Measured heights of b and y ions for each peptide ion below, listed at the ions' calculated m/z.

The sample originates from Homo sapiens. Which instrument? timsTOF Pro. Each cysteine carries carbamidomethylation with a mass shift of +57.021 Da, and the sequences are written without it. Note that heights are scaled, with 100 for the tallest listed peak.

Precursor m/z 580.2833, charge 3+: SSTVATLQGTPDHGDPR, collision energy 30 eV
272.17; 95 <y2>
375.19; 27 <b4>
387.20; 42 <y3>
446.22; 9 <b5>
540.25; 30 <y10 2+>
581.28; 40 <y5>
596.79; 69 <y11 2+>
682.83; 47 <y13 2+>
696.31; 36 <y6>
793.36; 100 <y7>
894.41; 55 <y8>
951.43; 18 <y9>
1043.54; 39 <b11>
1079.49; 45 <y10>
1192.57; 43 <y11>

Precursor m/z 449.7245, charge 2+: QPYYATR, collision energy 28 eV
276.17; 55 <y2>
347.20; 33 <y3>
510.27; 73 <y4>
673.33; 100 <y5>
724.33; 52 <b6>
770.38; 31 <y6>

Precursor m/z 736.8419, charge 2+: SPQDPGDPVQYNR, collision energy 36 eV
313.15; 63 <b3>
428.18; 82 <b4>
452.23; 60 <y3>
580.28; 58 <y4>
679.35; 55 <y5>
697.28; 65 <b7>
776.40; 100 <y6>
891.43; 44 <y7>
893.40; 6 <b9>
948.45; 29 <y8>
1045.51; 57 <y9>
1160.53; 53 <y10>

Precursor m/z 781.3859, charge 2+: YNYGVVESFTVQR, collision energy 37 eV
278.11; 43 <b2>
441.18; 42 <b3>
498.20; 100 <b4>
503.29; 43 <y4>
597.27; 82 <b5>
650.36; 45 <y5>
696.34; 40 <b6>
737.39; 57 <y6>
866.44; 76 <y7>
912.41; 13 <b8>
965.51; 72 <y8>
1064.57; 21 <y9>
1121.59; 34 <y10>
1284.66; 28 <y11>